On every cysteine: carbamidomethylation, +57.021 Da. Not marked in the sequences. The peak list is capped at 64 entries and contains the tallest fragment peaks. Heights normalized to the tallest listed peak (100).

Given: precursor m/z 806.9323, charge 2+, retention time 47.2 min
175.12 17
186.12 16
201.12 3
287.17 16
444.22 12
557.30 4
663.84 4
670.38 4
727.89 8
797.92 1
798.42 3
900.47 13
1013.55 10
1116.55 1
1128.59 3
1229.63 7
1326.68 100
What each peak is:
175.12  y1
186.12  internal GK
287.17  b3
444.22  y4
557.30  y5
663.84  y12^2
670.38  y6
727.89  y13^2
797.92  precursor-H2O^2
798.42  precursor-NH3^2
900.47  y8
1013.55  y9
1128.59  y10
1229.63  y11
1326.68  y12
Top hit: TGKPTDLTEILGPDR
Confidence in the match: 0.99
Modified residues: none; Formula: C69H117N19O25; Calculated monoisotopic mass: 1611.8468 Da; Precursor mass error: +2.0 ppm; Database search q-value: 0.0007

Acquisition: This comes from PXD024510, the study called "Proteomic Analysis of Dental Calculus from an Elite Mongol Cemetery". Sample conditions: organism: Homo sapiens; material: dental calculus (archaeological); extract: SP3 protein extraction, trypsin digest. Cleaved with trypsin. MS instrument: Q Exactive.